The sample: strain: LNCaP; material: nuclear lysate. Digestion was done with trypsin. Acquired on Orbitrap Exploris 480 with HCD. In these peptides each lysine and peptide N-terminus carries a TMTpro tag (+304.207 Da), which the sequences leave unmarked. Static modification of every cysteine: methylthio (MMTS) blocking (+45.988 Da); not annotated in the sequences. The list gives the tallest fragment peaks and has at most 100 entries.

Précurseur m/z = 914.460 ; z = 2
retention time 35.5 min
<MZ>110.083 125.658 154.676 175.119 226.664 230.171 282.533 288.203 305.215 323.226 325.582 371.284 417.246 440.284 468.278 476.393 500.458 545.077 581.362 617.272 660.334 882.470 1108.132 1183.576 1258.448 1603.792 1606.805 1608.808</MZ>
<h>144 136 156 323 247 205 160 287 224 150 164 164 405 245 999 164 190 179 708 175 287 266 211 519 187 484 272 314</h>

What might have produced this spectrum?
YLPQNM[+15.9949]TQDELR
P(correct): 99%
Other contenders: none in contention

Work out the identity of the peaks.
{"y_1": 175.12, "y_2": 288.20, "tag ion": 305.22, "y_3": 417.25, "a_1": 440.28, "b_1": 468.28, "b_2": 581.36, "y_5": 660.33, "p-CH4SO^2": 882.47, "y_10-CH4SO": 1183.58}

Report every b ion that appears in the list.
b1 and b2.

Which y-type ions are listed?
y1, y2, y3 and y5.

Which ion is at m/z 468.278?
The ion b_1 gives the peak at m/z 468.278; it corresponds to the first residue (Y), charge 1+.